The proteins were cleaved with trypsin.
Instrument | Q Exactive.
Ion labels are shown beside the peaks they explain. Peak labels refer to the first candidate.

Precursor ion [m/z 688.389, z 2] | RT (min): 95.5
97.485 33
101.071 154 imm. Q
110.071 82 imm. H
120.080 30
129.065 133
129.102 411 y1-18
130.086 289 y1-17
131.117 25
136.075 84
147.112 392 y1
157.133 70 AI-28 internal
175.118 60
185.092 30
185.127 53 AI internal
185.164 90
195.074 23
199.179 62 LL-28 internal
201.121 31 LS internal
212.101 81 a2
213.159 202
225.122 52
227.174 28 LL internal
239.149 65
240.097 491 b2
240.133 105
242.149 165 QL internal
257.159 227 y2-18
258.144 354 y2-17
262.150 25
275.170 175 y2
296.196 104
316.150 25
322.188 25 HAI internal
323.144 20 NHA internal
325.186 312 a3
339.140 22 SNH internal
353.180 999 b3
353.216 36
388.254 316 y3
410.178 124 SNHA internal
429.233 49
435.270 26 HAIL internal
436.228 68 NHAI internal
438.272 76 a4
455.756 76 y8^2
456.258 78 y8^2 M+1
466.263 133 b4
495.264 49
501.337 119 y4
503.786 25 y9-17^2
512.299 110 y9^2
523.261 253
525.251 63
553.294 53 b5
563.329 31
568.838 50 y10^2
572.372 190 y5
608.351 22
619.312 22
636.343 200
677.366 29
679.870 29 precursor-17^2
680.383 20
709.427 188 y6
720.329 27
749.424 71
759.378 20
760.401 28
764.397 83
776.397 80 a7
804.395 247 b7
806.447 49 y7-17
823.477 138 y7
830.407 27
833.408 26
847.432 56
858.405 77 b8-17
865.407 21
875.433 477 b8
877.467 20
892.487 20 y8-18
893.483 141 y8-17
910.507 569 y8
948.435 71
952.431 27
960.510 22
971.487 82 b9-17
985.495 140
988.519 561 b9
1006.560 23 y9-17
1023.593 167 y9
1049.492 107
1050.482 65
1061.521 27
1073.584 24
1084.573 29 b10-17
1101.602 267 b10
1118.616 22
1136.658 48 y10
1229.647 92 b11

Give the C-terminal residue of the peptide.
Lysine (K).

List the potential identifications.
[Gln->pyro-Glu]-QQLLSNHAILQK, probability 0.99

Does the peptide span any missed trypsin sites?
No site was missed.